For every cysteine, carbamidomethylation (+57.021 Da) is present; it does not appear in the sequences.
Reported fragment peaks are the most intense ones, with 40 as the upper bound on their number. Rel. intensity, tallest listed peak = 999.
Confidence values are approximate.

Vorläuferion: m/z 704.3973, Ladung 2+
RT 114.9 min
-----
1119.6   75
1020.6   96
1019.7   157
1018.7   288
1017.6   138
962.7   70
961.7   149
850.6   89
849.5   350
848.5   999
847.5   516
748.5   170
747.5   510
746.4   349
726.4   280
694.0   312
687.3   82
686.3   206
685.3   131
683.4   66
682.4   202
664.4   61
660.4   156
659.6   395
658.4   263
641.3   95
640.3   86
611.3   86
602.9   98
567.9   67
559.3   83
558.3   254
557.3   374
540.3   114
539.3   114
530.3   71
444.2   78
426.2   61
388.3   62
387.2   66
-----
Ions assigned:
  530.3 y6+
  726.4 y8+
  611.3 b6+
  682.4 b7+
  1119.6 b12+
  664.4 b7-H2O+
  683.4 b7+ isotope
Ranked matches:
#1 AIPDLTAPVAAVQAA: moderate, 75%
#2 other: very low, 25%

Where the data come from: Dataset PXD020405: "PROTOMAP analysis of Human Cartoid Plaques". The sample comes from Homo sapiens. Sample details: material: carotid atherosclerotic plaque tissue; clinical group: carotid atherosclerosis; method: SDS-PAGE in-gel tryptic digest, label-free LC-MS/MS; fraction: gel band 4. Protease: trypsin. Acquired with CID fragmentation. Fragment m/z values are accurate only to about 0.5.